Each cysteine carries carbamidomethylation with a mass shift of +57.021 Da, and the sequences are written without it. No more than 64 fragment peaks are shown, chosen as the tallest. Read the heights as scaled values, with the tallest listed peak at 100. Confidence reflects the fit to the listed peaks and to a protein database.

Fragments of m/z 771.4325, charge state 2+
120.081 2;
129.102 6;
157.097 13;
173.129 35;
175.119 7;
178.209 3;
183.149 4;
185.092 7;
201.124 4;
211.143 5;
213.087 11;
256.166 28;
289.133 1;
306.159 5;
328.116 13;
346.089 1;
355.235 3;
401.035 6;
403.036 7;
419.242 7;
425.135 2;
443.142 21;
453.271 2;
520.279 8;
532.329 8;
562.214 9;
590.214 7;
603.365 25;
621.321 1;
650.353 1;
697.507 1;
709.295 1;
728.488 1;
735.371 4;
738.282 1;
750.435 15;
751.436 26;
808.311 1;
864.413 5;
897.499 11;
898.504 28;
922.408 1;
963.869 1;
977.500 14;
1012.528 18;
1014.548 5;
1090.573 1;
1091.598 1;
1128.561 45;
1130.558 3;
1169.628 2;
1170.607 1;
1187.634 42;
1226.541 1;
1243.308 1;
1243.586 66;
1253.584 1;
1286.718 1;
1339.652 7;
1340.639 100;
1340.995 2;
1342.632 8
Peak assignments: 520.279 is y4, 621.321 is y5, 735.371 is y6, 864.413 is y7, 977.500 is y8, 1090.573 is y9, 1187.634 is y10, 1286.718 is y11, 157.097 is b1, 256.166 is b2, 355.235 is b3, 1169.628 is y10-H2O, 1170.607 is y10-NH3, 129.102 is a1, 120.081 is Imm-F
ID: [Carbamyl]-LVVPIIENTPFEK
Estimated probability: 0.90
Error: +0.2 ppm | Bond coverage: 9 of 12 | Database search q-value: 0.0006 | Stretches of unproven order: P10-K13

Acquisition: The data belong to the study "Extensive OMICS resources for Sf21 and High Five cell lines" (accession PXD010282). Species listed for the study: Spodoptera frugiperda and Trichoplusia ni. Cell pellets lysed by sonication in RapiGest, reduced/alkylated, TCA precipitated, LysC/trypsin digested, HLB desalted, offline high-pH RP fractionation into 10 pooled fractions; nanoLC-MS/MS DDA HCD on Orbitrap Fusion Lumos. Experimental condition: strain: High Five; material: cells; extract: tryptic peptides, high pH reversed-phase prefractionated; method: MaxQuant Andromeda peak list, HCD FTMS. Digest: trypsin. Peaks come from MaxQuant's processed lists, in which most multiply charged fragments are given as 1+.